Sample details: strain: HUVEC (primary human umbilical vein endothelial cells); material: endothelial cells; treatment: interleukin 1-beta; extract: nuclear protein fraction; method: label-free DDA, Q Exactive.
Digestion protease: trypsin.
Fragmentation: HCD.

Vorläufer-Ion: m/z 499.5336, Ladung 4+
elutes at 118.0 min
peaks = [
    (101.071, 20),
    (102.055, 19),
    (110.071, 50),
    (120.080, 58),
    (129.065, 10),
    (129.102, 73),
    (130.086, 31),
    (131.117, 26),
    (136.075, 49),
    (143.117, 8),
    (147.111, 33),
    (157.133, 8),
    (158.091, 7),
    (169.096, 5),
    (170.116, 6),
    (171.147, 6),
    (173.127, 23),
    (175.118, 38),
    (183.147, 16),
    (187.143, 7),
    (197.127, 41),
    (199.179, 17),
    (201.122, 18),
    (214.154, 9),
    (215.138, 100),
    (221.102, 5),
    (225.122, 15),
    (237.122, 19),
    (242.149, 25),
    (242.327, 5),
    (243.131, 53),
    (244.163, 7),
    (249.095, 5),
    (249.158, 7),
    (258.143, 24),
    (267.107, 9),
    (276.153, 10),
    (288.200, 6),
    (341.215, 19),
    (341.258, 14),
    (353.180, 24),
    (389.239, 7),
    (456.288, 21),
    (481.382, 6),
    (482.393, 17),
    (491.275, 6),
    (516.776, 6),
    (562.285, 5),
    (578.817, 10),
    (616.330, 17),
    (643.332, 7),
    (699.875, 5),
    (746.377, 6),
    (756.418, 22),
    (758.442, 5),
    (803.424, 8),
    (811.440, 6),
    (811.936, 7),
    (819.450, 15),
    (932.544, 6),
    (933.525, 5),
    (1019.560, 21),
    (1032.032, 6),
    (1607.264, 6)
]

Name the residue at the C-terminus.
The residue is lysine (K).

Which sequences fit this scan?
LELQLLEHSLSTNKLEK, 99%

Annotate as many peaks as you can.
147.111	y1
276.153	y2
389.239	y3
819.450	y7
932.544	y8
1019.560	y9
578.817	y10²⁺
643.332	y11²⁺
699.875	y12²⁺
756.418	y13²⁺
243.131	b2
129.102	y1-H2O
130.086	y1-NH3
258.143	y2-H2O
811.440	y14-H2O²⁺
811.936	y14-NH3²⁺
225.122	b2-H2O
215.138	a2
101.071	Q immonium
102.055	E immonium
110.071	H immonium

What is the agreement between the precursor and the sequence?
Using the theoretical m/z of 499.5335, one obtains an error of +0.2 ppm.